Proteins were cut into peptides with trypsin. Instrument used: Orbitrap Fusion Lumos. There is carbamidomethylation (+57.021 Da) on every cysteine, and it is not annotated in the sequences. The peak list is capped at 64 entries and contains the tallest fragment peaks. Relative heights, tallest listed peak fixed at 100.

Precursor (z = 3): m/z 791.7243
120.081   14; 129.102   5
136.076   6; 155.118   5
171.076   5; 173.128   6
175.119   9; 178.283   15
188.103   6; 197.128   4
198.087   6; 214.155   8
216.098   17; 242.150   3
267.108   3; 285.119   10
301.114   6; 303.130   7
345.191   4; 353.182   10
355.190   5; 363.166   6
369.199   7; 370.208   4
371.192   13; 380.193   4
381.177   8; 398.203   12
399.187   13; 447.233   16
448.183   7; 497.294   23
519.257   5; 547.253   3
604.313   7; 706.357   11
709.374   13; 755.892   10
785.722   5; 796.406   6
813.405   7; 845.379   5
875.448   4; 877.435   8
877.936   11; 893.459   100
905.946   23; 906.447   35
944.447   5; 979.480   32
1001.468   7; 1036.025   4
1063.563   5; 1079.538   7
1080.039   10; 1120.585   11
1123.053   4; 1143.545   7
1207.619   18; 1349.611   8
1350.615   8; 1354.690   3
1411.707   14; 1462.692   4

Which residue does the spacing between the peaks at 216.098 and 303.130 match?
The interval measures 87.032 and matches serine (S), residue mass 87.032.

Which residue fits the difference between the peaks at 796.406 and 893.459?
That is a gap of 97.053, so it matches proline (P) (residue mass 97.053).

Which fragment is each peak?
120.081 immonium F; 175.119 y1; 188.103 a2; 198.087 b2-18; 216.098 b2; 285.119 b3-18; 301.114 GGAD internal; 303.130 b3; 355.190 y6^2; 369.199 y3; 398.203 b4-18; 399.187 b4-17; 447.233 y8^2; 497.294 y4; 604.313 y12^2; 706.357 y14^2; 709.374 y6; 755.892 y15^2; 785.722 parent-18^3; 796.406 y7; 813.405 y16^2; 845.379 b9-18; 875.448 y8-18; 877.435 y18^2; 877.936 y18^2+i; 893.459 y8; 905.946 y19^2; 906.447 y19^2+i; 944.447 b10-18; 979.480 y20^2; 1001.468 b11-18; 1036.025 y21^2; 1063.563 y10; 1079.538 y22^2; 1080.039 y22^2+i; 1120.585 y11; 1123.053 y23^2; 1207.619 y12; 1349.611 b15-18; 1350.615 b15-18+i; 1354.690 y13; 1411.707 y14; 1462.692 b16-18

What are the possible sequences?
{"QSSIFGGADVGFSGGIPSPDKGHR": "99%"}

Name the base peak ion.
m/z 893.459 = y8; the last 8 residues (PSPDKGHR), charge 1+.

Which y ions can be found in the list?
y1, y3, y4, y6, y7, y8, y10, y11, y12, y13, y14, y15, y16, y18, y19, y20, y21, y22 and y23.

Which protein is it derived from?
UV radiation resistance-associated gene protein (UVRAG, Q9P2Y5), residues 481 to 504.